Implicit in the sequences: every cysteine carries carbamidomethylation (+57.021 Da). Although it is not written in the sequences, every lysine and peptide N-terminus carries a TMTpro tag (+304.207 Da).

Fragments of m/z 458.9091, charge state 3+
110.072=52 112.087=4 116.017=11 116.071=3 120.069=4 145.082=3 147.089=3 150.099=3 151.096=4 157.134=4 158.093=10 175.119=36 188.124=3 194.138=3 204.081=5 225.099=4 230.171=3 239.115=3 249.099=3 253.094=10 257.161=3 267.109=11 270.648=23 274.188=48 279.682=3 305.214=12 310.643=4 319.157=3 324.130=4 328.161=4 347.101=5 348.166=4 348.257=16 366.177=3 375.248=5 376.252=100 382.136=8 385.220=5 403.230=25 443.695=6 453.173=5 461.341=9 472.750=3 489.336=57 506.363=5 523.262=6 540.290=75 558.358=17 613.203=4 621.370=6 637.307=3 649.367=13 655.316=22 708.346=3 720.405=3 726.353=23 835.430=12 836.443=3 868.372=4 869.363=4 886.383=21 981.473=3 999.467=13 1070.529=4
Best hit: ALCADHEVR
Estimated confidence: firm
Runners-up: -
PTMs: only the fixed ones | Formula: C51[13C]7H96N16[15N]2O18S | Calculated mass: 1373.7046 Da | Observed mass: 1373.705 Da
Ion assignments: [(110.072, "imm(H)"), (112.087, "imm(R-NH3)"), (158.093, "y1-NH3"), (175.119, "y1"), (225.099, "int(DH-CO)"), (239.115, "int(HE-CO)"), (249.099, "int(HE-H2O)"), (253.094, "int(DH)"), (257.161, "y2-NH3"), (267.109, "int(HE)"), (270.648, "y4(2+)"), (274.188, "y2"), (305.214, "whole tag"), (319.157, "y5-H2O(2+)"), (324.130, "int(ADH)"), (328.161, "y5(2+)"), (347.101, "int(CAD)"), (348.166, "int(HEV-H2O)"), (348.257, "a1"), (366.177, "int(HEV)"), (376.252, "b1"), (382.136, "int(DHE)"), (385.220, "y3-H2O"), (403.230, "y3"), (443.695, "y7(2+)"), (453.173, "int(ADHE)"), (461.341, "a2"), (489.336, "b2"), (523.262, "y4-NH3"), (540.290, "y4"), (621.370, "a3"), (637.307, "y5-H2O"), (649.367, "b3"), (655.316, "y5"), (708.346, "y6-H2O"), (720.405, "b4"), (726.353, "y6"), (835.430, "b5"), (868.372, "y7-H2O"), (869.363, "y7-NH3"), (886.383, "y7"), (999.467, "y8")]

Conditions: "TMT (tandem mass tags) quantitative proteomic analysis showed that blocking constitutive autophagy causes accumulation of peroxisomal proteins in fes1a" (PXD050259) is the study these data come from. Sample organism: Arabidopsis thaliana. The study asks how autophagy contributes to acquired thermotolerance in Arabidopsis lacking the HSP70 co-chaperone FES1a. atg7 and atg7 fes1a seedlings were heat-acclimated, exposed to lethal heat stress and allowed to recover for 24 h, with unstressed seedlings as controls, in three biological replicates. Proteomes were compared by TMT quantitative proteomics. The sample: material: seedlings; medium: MS solid medium. The peptides result from digestion with trypsin. Data were collected with HCD fragmentation on Q Exactive HF.